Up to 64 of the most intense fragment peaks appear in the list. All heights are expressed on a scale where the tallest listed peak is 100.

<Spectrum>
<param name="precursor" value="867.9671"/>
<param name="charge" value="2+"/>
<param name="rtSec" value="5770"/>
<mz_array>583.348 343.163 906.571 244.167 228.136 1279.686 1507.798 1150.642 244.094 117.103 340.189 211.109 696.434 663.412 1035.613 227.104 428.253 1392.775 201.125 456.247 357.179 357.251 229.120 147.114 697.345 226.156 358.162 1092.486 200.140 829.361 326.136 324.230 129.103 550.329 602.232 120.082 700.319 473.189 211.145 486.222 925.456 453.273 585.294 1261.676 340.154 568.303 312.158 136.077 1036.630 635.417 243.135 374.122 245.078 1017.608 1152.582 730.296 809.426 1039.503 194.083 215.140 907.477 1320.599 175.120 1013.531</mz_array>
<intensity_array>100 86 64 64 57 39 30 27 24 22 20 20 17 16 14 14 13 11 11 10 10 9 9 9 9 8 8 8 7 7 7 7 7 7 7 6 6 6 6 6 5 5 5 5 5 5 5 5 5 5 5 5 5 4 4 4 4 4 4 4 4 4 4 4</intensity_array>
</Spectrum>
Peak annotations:
ion	m/z
y1	147.114
y2	244.167
y3	357.251
y5	583.348
y6	696.434
y8	906.571
y9	1035.613
y10	1150.642
y11	1279.686
y12	1392.775
y13	1507.798
b2	228.136
b3	343.163
b4	456.247
b5	585.294
b6	700.319
b7	829.361
b9	1039.503
b10	1152.582
y1-18	129.103
y2-18	226.156
y9-18	1017.608
y11-18	1261.676
y14-18^2	809.426
b2-17	211.109
b3-17	326.136
a2	200.140
a4	428.253
internal-DI-28	201.125
internal-PI	211.145
internal-IE-28	215.140
internal-EP	227.104
internal-DI	229.120
internal-IE	243.135
internal-QD	244.094
internal-ED	245.078
internal-PIL	324.230
internal-DIE-18	340.154
internal-EPI	340.189
internal-QDI	357.179
internal-DIE	358.162
internal-EDE	374.122
internal-EPIL	453.273
internal-DIED	473.189
internal-QDIE	486.222
internal-PILPE	550.329
internal-PILPEI	663.412
Candidates:
1) VQDIEDEPILPEIPK: 0.99
Mods: none | Precursor error: +6.3 ppm | Bond coverage: 11 of 14 | Protein's organism: Homo sapiens | Neutral mass: 1733.920 Da | Order not shown by the fragments: V1-Q2, P8-I9, P11-E12

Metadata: In terms of species, the sample is from Homo sapiens. Protein digestion was performed with trypsin. Fragmented by HCD.